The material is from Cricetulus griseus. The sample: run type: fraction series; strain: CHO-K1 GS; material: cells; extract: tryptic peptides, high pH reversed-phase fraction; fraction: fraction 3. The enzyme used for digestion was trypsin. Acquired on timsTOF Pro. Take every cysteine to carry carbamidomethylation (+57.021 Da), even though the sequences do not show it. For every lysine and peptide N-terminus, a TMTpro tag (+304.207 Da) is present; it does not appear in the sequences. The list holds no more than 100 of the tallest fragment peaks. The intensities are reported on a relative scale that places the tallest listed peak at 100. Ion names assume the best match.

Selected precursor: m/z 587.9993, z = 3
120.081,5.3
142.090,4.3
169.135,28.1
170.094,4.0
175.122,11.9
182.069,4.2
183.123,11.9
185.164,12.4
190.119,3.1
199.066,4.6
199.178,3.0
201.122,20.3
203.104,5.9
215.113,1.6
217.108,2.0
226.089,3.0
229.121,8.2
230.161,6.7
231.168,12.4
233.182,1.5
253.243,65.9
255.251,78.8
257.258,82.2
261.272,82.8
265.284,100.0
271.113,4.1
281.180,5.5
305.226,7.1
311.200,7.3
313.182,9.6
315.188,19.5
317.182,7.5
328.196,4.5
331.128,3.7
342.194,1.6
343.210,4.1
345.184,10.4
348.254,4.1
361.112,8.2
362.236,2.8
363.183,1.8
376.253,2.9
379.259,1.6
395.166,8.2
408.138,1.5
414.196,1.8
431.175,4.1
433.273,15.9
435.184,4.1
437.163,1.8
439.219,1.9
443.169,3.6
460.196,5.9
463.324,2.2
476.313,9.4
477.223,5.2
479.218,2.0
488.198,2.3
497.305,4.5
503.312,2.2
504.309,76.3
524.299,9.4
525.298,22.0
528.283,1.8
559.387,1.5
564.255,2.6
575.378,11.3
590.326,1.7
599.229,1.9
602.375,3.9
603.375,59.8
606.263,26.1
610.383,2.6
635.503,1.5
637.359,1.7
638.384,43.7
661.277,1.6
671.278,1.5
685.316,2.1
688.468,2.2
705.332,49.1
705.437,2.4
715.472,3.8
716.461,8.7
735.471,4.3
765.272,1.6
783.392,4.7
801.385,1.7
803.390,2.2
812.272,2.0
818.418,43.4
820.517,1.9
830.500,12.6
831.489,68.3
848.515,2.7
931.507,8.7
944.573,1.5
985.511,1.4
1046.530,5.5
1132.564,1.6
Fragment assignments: 175.122 -> y1 +R, 363.183 -> y3 +MG, 477.223 -> y4 +N, 606.263 -> y5 +E, 705.332 -> y6 +V, 818.418 -> y7 +L, 931.507 -> y8 +I, 1046.530 -> y9 +D, 376.253 -> b1 +A, 433.273 -> b2 +G, 504.309 -> b3 +A, 603.375 -> b4 +V, 716.461 -> b5 +L, 831.489 -> b6 +D, 944.573 -> b7 +I, 215.113 -> y2-NH3, 460.196 -> y4-NH3, 801.385 -> y7-NH3, 348.254 -> a1, 476.313 -> a3, 688.468 -> a5
Peptide: AGAVLDILVENMGR [confident]
Modifications: only the fixed ones | Elemental formula: C70[13C]7H133N19[15N]2O23S | Intensity explained: 33% | Bond coverage: 12 of 13 | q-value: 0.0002 | Residues whose order the peaks leave open: M12-G13